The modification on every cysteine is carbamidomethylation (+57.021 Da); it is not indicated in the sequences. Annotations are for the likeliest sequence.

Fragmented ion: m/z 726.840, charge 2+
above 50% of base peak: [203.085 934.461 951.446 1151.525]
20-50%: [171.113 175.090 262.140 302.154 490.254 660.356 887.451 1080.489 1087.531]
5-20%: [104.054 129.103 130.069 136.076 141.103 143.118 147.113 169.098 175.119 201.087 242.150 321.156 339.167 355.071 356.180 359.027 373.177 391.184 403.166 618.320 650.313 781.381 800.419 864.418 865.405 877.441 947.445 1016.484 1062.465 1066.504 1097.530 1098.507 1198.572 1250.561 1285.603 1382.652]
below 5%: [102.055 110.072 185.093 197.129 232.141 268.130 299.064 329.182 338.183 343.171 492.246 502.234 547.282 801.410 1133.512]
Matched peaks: 203.085 b2; 1151.525 y11; 951.446 y9; 302.154 b3; 175.090 a2; 1080.489 y10; 887.451 y9-64; 1087.531 y11-64; 490.254 y4; 262.140 y2; 171.113 internal AV; 660.356 y6; 373.177 y3-18; 864.418 y8; 104.054 immonium M; 242.150 internal AVA; 143.118 internal AV-28; 391.184 y3; 800.419 y8-64; 201.087 internal AE; 129.103 y1-18; 147.113 y1; 1133.512 y11-18; 502.234 b5; 102.055 immonium E
Candidate: MAVAESGM(ox)GIVEDK
ID confidence: almost certain
Next best: none
PTMs: oxidation on M8
Intensity explained: 63%
Bond coverage: 10 of 13
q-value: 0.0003
Precursor neutral mass: 1451.665 Da

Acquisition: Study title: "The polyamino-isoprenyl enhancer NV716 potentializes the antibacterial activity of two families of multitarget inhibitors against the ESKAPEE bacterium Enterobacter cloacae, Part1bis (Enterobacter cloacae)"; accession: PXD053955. organism=Enterobacter cloacae. The sample: strain: ATCC 23355; material: cell lysate; extract: streptavidin enrichment of click-labelled proteins. enzyme=trypsin. Data were collected on Q Exactive Plus. Fragments with a clear isotope pattern were recalculated as singly charged ions.